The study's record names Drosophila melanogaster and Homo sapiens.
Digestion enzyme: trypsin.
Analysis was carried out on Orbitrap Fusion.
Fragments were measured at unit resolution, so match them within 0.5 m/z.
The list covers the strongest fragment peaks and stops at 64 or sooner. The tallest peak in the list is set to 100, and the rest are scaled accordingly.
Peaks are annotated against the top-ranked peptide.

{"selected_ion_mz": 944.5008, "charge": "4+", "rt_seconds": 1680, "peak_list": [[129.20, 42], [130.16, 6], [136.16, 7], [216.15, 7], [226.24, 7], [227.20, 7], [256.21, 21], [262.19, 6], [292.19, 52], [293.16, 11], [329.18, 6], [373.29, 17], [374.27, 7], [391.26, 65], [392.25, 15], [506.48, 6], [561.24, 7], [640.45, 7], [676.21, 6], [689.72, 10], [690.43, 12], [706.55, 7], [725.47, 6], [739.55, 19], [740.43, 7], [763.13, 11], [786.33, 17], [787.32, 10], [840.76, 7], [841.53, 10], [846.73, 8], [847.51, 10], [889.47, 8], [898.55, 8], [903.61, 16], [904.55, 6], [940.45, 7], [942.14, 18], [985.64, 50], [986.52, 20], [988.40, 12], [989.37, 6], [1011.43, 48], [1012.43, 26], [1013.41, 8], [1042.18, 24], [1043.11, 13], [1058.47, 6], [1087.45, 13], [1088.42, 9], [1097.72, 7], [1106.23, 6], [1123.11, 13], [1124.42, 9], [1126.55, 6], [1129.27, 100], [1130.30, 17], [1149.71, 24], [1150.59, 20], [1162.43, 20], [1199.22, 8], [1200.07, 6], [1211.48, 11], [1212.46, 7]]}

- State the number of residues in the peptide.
  A total of 35 residues.

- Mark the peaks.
  262.19 is y2 +DK, 561.24 is y5 +AVE, 786.33 is y7 +PQ, 1011.43 is y9 +PK, 506.48 is y9(2+), 1124.42 is y10 +I, 1211.48 is y11 +S, 706.55 is y13(2+) +TV, 763.13 is y14(2+) +L, 898.55 is y17(2+) +DGV, 942.14 is y18(2+) +S, 985.64 is y19(2+) +S, 1042.18 is y20(2+) +L, 1106.23 is y21(2+) +Q, 1149.71 is y22(2+) +S, 1199.22 is y23(2+) +V, 1058.47 is y30(3+), 292.19 is b2 +YK, 640.45 is b11(2+), 739.55 is b13(2+) +VV, 903.61 is b16(2+) +SQL, 129.20 is y1-H2O, 889.47 is y17-H2O(2+), 373.29 is b3-H2O or y3-H2O, 391.26 is y3 or b3, 1129.27 is y32(3+) or b32(3+), 787.32 is y7 iso1, 1012.43 is y9 iso1, 1212.46 is y11 iso1

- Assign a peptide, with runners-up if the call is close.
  {"YKVPDGYKAEQVVSQLSSDGVLTVSIPKPQAVEDK": "99%"}